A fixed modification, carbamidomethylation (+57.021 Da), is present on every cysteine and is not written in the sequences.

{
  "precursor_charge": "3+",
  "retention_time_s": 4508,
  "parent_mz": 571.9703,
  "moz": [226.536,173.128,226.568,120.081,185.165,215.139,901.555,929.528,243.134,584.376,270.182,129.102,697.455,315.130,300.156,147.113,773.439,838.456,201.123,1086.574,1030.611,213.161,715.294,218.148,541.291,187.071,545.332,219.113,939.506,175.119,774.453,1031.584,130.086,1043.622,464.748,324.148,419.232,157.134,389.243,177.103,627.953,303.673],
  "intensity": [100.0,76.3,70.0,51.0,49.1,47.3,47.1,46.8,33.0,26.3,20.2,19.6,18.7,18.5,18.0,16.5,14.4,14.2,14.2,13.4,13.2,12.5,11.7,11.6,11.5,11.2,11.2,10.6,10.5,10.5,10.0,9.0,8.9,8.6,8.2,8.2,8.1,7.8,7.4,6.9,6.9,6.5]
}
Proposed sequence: SLGEQIFTSPLHWAK, 0.99
Formula: C80H120N20O22
Calculated monoisotopic mass: 1712.8886 Da
Precursor error: +0.3 ppm
Cleavages seen: 7 of 14
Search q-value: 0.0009
Order not fixed by the main ion series: S1-L2, G3-I6, S9-L11, H12-W13
Peak assignments:
  120.081 imm. F
  129.102 y1-H2O
  130.086 y1-NH3
  147.113 y1
  173.128 a2
  201.123 b2
  218.148 y2
  315.130 internal-GEQ
  541.291 y4
  838.456 y7
  939.506 y8
  1086.574 y9
Apparently also in the isolation window: LEGFLGPLVAK (2+), giving b2 243.134, b3 300.156, y6 584.376, y7 697.455, y9 901.555

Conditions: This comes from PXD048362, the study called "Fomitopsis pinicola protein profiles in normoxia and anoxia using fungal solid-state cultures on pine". In terms of species, the sample is from Fomitopsis pinicola. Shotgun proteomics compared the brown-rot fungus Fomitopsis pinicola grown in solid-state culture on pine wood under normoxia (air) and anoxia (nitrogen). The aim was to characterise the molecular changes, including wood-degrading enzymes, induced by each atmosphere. Proteolytic enzyme: trypsin. The instrument in this experiment was Orbitrap Exploris 480.